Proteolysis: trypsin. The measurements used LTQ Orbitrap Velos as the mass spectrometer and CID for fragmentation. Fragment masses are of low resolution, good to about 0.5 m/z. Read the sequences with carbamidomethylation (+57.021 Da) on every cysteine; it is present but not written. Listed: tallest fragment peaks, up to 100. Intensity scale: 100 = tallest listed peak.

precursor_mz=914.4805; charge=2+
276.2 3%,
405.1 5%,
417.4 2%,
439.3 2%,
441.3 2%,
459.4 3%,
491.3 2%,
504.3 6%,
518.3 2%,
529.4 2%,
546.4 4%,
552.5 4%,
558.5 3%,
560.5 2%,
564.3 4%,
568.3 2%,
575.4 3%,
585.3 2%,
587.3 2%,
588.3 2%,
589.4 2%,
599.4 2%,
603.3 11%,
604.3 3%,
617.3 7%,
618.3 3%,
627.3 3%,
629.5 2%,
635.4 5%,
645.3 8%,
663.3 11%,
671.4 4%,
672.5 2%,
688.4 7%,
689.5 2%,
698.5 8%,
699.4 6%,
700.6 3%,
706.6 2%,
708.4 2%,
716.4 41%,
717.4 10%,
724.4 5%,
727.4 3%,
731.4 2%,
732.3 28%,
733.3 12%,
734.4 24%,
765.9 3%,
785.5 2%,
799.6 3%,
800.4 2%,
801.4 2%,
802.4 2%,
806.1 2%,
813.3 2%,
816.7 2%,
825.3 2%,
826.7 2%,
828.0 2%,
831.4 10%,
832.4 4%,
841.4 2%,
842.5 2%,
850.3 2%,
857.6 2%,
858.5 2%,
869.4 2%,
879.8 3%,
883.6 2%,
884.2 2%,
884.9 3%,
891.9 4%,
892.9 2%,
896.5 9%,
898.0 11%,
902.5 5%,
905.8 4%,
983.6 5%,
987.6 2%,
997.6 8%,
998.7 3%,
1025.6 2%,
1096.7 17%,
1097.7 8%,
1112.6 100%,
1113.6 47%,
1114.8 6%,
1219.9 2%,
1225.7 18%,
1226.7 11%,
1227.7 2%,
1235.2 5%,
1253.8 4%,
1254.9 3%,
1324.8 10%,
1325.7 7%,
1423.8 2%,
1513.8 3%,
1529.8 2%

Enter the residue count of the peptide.
Residues: 16.

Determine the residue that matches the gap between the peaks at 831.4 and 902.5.
They sit 71.1 apart, and that matches alanine (A) (residue mass 71.0).

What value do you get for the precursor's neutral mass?
1826.946 Da. Working: subtract the proton mass 1.00728 from the m/z, then multiply by 2.

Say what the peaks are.
1112.6: y10, 1113.6: y10 iso1, 716.4: b6, 732.3: y6, 1225.7: y11, 1096.7: b10, 733.3: y6 iso1, 1226.7: y11 iso1, 663.3: y12²⁺, 603.3: b5, 717.4: b6 iso1, 1324.8: y12, 831.4: y7, 997.6: b9, 1097.7: b10 iso1, 698.5: b6-H2O, 688.4: a6, 617.3: y5-H2O, 1325.7: y12 iso1, 504.3: b4, 405.1: b3, 902.5: y8, 635.4: y5, 832.4: y7 iso1, 575.4: a5, 604.3: b5 iso1, 276.2: b2, 998.7: b9 iso1, 785.5: a7, 585.3: b5-H2O

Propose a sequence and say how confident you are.
FQEVVIPLAVPDTEDR 0.99

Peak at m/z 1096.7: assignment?
The signal at m/z 1096.7 is annotated b10: the first 10 residues (FQEVVIPLAV), charge 1+.

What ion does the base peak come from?
The m/z 1112.6 peak is y10, meaning the last 10 residues (PLAVPDTEDR), charge 1+.

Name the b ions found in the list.
b2, b3, b4, b5, b6, b9 and b10.

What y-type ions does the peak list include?
y5, y6, y7, y8, y10, y11 and y12.